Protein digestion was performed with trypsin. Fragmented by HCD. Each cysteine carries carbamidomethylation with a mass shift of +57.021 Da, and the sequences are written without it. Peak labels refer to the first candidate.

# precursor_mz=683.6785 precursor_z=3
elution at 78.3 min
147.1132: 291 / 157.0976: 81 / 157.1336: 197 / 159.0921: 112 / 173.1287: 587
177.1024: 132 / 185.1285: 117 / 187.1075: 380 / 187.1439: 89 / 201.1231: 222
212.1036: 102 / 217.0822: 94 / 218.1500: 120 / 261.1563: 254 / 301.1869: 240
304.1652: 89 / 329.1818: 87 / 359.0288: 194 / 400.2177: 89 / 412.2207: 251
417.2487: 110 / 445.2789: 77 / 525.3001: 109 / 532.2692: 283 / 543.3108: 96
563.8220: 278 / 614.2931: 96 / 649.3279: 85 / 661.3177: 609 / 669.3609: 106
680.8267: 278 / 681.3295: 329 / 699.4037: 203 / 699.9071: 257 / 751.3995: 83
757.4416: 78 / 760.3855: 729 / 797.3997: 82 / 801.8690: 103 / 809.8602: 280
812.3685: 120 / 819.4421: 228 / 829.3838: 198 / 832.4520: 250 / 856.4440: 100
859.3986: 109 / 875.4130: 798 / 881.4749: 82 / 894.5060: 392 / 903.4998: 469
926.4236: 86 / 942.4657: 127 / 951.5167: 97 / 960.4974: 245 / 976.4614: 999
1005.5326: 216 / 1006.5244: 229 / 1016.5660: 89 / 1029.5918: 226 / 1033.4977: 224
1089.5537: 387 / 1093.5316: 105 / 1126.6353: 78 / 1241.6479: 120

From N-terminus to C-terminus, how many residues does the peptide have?
Number of residues: 19.

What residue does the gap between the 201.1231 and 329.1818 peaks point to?
It works out to 128.0587, which fits glutamine (Q) (residue mass 128.0586).

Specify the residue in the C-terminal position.
The residue is lysine (K).

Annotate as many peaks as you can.
147.1132 y1
218.1500 y2
417.2487 y4
532.2692 y5
661.3177 y6
760.3855 y7
875.4130 y8
976.4614 y9
1089.5537 y10
201.1231 b2
329.1818 b3
543.3108 b5
960.4974 b9
400.2177 y4-NH3
1241.6479 y12-H2O
412.2207 b4-H2O
525.3001 b5-H2O
829.3838 b8-H2O
942.4657 b9-H2O
173.1287 a2
301.1869 a3
217.0822 int(TD)

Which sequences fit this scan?
SIQTICSGLLTDVEDQAAK (99%)

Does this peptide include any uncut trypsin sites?
No site was missed.

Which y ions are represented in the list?
y1, y2, y4, y5, y6, y7, y8, y9 and y10.

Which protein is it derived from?
Lysine-specific demethylase RSBN1L (RSBN1L, Q6PCB5), residues 275 to 293.

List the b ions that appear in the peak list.
b2, b3, b5 and b9.